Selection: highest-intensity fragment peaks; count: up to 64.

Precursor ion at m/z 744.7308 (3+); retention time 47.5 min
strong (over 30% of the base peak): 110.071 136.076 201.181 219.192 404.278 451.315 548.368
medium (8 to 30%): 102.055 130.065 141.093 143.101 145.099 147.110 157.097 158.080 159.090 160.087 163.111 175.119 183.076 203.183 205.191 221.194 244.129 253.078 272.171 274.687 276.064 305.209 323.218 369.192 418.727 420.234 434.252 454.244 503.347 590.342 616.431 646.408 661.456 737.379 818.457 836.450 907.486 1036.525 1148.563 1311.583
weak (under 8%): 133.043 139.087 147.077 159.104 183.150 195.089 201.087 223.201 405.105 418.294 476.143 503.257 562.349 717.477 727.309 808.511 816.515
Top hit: [iTRAQ8plex]-EGVM[Oxidation]VAEC[Carbamidomethyl]DLFLPK[iTRAQ8plex]
Assignment confidence: almost certain, 99%
Formula: C85[13C]14H162N22[15N]2O29S2; Precursor error: -3.8 ppm; Backbone bonds with an ion: 11 of 13; Observed mass: 2231.171 Da; Order not shown by the fragments: G2-V3, C8-D9
Fragment annotation:
102.055,imm E
133.043,imm C(cam)
274.687,y2^2
305.209,tag ion
405.105,int EC[Carbamidomethyl]D
434.252,b1
451.315,y1
476.143,int AEC[Carbamidomethyl]D
548.368,y2
562.349,a3
590.342,b3
661.456,y3
737.379,b4
808.511,y4
836.450,b5
907.486,b6
1036.525,b7
1311.583,b9

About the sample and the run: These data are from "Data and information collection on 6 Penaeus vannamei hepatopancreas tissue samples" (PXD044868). Species: Penaeus vannamei. Conditions of this sample: material: hepatopancreas; treatment: white spot syndrome virus infection; time: 12 h post infection. Enzyme used for proteolysis: trypsin. What were the spectra measured on? Q Exactive HF.